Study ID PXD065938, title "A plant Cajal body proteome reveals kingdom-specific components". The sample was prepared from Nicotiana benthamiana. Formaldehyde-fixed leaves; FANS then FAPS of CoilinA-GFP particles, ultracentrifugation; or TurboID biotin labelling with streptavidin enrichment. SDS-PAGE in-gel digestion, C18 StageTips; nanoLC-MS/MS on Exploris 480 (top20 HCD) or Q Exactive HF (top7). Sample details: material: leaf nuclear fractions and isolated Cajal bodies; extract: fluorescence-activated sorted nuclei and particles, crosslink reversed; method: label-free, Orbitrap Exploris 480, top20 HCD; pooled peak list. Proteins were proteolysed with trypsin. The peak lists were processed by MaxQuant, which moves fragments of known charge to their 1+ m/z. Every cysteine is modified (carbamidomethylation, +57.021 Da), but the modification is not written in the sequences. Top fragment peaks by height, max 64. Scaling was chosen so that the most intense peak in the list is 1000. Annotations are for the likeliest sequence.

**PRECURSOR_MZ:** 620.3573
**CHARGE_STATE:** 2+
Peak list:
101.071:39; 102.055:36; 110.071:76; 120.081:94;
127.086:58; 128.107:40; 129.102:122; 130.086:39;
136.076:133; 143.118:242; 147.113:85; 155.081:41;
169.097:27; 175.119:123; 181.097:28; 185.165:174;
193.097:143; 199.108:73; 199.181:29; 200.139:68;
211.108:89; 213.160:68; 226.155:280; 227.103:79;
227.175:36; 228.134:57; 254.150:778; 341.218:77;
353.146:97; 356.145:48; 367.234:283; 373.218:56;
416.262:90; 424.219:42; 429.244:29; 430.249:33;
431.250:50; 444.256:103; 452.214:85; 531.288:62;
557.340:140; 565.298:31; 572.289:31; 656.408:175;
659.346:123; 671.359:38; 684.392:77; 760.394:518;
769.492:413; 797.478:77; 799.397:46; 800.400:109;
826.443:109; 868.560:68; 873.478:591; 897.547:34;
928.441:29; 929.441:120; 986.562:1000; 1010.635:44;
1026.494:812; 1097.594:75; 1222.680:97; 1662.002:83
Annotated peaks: 986.562: y8; 254.150: b2; 873.478: y7; 760.394: y6; 367.234: b3; 226.155: a2; 659.346: y5; 175.119: y1; 416.262: y3; 1097.594: y9-NH3; 531.288: y4; 101.071: imm Q; 227.175: LL internal; 199.181: LL-CO internal
Call: (+26)-VQLLTQDLQR
P(correct): 85%
Monoisotopic mass: 1238.6983 Da
Backbone bonds with an ion: 7 of 9
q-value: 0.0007
Residues the ladder does not order: V1-Q2, L8-Q9